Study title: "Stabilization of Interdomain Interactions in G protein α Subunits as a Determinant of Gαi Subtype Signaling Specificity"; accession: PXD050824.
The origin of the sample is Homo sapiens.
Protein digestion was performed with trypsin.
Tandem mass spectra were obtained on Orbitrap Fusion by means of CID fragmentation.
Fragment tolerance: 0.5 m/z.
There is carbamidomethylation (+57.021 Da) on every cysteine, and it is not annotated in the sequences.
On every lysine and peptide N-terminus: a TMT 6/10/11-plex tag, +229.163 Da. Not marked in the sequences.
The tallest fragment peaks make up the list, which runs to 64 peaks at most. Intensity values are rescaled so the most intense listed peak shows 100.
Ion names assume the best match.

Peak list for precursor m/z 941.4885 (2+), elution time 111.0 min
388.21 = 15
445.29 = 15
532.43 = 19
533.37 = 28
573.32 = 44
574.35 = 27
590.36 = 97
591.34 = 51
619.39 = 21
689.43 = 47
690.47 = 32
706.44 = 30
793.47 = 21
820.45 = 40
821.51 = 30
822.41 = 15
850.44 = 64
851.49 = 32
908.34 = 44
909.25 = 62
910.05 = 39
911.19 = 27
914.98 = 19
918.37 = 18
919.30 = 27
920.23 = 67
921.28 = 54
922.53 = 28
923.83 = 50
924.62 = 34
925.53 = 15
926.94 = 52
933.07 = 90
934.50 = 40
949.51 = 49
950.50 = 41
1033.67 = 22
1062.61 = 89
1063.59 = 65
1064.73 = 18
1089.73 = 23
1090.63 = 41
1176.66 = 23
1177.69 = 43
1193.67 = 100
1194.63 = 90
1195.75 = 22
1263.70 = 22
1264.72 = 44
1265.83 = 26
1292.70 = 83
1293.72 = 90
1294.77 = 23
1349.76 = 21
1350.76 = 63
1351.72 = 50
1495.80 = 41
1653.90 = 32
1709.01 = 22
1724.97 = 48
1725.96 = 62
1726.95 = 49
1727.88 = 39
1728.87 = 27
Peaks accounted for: {"1193.67": "b11", "590.36": "y5", "1194.63": "b11 13C", "1062.61": "b10", "1292.70": "b12", "1063.59": "b10 13C", "850.44": "b8", "1350.76": "y13", "1351.72": "y13 13C", "949.51": "b9", "689.43": "y6", "820.45": "y7", "851.49": "b8 13C", "706.44": "b6", "533.37": "y4", "1089.73": "y10", "1176.66": "y11", "1263.70": "y12", "619.39": "b5", "1349.76": "b13", "793.47": "b7", "532.43": "b4", "388.21": "b2", "445.29": "b3"}
Best hit: GTGSSSSGVLMVGPNFR, near certain
Molecular formula: C77[13C]4H133N22[15N]O26S | Theoretical neutral mass: 1880.9617 Da | Mass error: +0.4 ppm | Bonds covered: 12 of 16 | From protein: Casein kinase I isoform gamma-3 (CSNK1G3, Q9Y6M4) | Residues: 28-44 | Measured neutral mass: 1880.962 Da | Stretches of unproven order: G1-T2, P14-R17